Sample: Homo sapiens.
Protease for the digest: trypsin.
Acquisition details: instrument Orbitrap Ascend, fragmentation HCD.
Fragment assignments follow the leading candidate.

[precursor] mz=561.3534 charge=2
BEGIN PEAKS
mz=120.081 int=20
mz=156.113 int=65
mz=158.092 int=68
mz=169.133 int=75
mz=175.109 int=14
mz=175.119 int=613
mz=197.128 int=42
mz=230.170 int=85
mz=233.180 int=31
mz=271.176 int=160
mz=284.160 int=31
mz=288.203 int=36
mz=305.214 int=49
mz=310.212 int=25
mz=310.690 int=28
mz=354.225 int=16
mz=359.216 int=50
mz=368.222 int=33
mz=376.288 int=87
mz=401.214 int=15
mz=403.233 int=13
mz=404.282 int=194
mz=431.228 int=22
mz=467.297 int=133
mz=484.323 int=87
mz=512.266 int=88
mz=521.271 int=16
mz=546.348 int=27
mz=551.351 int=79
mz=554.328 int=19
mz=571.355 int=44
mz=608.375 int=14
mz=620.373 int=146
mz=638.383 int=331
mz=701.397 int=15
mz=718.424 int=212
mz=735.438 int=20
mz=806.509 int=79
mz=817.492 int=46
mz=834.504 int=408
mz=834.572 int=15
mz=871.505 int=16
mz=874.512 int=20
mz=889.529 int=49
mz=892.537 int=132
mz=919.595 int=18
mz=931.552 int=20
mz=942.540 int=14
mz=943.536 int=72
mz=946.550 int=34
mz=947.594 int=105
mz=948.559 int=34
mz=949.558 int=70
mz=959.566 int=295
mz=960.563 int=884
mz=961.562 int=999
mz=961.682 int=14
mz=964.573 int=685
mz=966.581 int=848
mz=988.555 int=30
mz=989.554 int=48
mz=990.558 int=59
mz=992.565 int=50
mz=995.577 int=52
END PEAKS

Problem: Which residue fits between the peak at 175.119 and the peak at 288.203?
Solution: Taking the difference yields 113.084, in agreement with leucine or isoleucine (L/I), residue mass 113.084.

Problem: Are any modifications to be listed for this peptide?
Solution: Yes, as follows: a TMTpro tag on the N-terminus.

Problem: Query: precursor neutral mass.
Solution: 1120.692 Da, obtained as 2 × (m/z − 1.00728).

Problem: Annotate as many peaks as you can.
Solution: y1 +R at 175.119 | y2 +I at 288.203 | y4 +PV at 484.323 | y5 +S at 571.355 | y6 +F at 718.424 | b1 +(tmtpro)-V at 404.282 | b2 +F at 551.351 | b3 +S at 638.383 | b4 +P at 735.438 | b5 +V at 834.504 | b6 +I at 947.594 | y1-NH3 at 158.092 | y2-NH3 at 271.176 | y4-NH3 at 467.297 | y5-NH3 at 554.328 | y6-NH3 at 701.397 | b3-H2O at 620.373 | a1 at 376.288 | a5 at 806.509 | a6 at 919.595 | internal-SPV at 284.160 | internal-PVI at 310.212 | internal-FSPV at 431.228 | F immonium at 120.081 | tag ion at 305.214

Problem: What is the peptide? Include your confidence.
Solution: (tmtpro)-VFSPVIR (confidence 0.99)

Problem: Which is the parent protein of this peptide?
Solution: Protein capicua homolog (CIC, Q96RK0), residues 1403 to 1409.

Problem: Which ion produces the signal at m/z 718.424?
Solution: mz=718.424; ion=y6; description=the last 6 residues (FSPVIR), charge 1+

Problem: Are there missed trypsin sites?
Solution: No site was missed.

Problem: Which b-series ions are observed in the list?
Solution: b1, b2, b3, b4, b5 and b6.